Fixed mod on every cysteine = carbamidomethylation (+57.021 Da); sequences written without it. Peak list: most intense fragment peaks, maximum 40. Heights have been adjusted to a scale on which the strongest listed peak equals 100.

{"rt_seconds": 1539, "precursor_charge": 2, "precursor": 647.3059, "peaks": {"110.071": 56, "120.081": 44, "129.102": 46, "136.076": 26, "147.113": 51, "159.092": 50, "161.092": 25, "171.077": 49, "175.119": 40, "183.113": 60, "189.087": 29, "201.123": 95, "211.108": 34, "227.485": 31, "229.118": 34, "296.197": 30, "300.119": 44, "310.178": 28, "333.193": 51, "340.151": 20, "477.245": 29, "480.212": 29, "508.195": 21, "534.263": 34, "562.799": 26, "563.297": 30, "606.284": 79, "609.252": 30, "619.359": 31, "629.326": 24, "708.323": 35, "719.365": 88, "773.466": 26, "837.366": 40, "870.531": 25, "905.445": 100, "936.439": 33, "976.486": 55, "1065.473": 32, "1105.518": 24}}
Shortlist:
#1 STEAWIENTSR [99%]
Modified residues: none | Chemical formula: C54H84N16O21 | Precursor error: -1.9 ppm | Explained intensity: 37% | Backbone bonds with an ion: 7 of 10 | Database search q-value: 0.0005 | Protein's organism: Bos taurus | Order taken from the database: S1-T2, N8-S10
Identified fragments: 159.092 = imm W | 161.092 = a2 | 171.077 = b2-H2O | 175.119 = y1 | 189.087 = b2 | 300.119 = b3-H2O | 477.245 = y4 | 606.284 = y5 | 719.365 = y6 | 905.445 = y7 | 976.486 = y8 | 1105.518 = y9

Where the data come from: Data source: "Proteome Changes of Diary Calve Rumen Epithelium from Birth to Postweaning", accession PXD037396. This one is from Bos taurus. Sample conditions: strain: Holstein; material: rumen epithelium. Cleaved with trypsin. MS instrument: Q Exactive HF | fragmentation: HCD.